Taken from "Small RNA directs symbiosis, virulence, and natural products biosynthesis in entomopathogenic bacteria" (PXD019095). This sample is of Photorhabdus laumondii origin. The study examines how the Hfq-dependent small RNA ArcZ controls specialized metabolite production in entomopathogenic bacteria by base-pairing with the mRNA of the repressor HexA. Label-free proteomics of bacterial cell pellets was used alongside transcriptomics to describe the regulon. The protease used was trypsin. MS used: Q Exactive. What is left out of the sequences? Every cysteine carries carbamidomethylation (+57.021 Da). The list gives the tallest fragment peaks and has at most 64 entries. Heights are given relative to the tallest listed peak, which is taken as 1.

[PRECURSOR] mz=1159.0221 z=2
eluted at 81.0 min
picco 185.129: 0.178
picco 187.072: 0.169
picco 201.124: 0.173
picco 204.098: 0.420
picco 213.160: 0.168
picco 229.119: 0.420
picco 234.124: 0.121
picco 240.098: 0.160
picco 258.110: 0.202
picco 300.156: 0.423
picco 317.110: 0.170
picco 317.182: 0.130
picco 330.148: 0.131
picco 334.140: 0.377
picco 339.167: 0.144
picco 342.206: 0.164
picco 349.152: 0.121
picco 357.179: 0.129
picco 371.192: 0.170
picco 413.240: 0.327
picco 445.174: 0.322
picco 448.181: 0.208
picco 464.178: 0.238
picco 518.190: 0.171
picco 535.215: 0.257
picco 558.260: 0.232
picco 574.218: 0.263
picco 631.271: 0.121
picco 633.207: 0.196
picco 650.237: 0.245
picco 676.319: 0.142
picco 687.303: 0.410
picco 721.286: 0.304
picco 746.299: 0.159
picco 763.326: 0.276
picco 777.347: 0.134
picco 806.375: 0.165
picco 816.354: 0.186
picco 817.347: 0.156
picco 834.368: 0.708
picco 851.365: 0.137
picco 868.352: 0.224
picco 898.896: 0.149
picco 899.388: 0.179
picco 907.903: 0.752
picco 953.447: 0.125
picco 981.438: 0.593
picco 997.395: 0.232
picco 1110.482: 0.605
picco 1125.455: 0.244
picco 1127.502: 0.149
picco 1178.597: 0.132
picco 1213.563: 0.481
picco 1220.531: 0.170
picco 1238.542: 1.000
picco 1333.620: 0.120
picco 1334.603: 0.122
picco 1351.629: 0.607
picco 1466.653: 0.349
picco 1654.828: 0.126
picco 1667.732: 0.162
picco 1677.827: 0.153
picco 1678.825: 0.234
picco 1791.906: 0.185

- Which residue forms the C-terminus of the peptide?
  Asparagine [N].

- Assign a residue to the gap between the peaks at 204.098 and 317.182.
  The observed gap, 113.084, agrees with the residue mass of leucine or isoleucine (L/I), 113.084.

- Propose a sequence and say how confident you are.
    LPMTDEFFEQIDSNFADLAN (0.98)

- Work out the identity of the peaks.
  y2-NH3+ = 187.07; y2+ = 204.10; y3-NH3+ = 300.16; int. DSN = 317.11; y3+ = 317.18; int. PMT = 330.15; int. FAD = 334.14; int. SNF = 349.15; int. QID = 357.18; int. EQI = 371.19; int. PMTD = 445.17; int. NFAD = 448.18; int. DSNF = 464.18; b5+ = 558.26; int. PMTDE = 574.22; b6+ = 687.30; int. PMTDEF = 721.29; a7+ = 806.38; b7-H2O+ = 816.35; b7-H2O+ isotope = 817.35; b7+ = 834.37; a8+ = 953.45; b8+ = 981.44; b9+ = 1110.48; b10-H2O+ = 1220.53; b10+ = 1238.54; b11-H2O+ = 1333.62; b11-NH3+ = 1334.60; b11+ = 1351.63; b12+ = 1466.65; b14+ = 1667.73

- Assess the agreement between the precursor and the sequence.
  Theory gives m/z 1159.0201; the error is then +1.7 ppm.

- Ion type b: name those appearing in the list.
  b5, b6, b7, b8, b9, b10, b11, b12 and b14.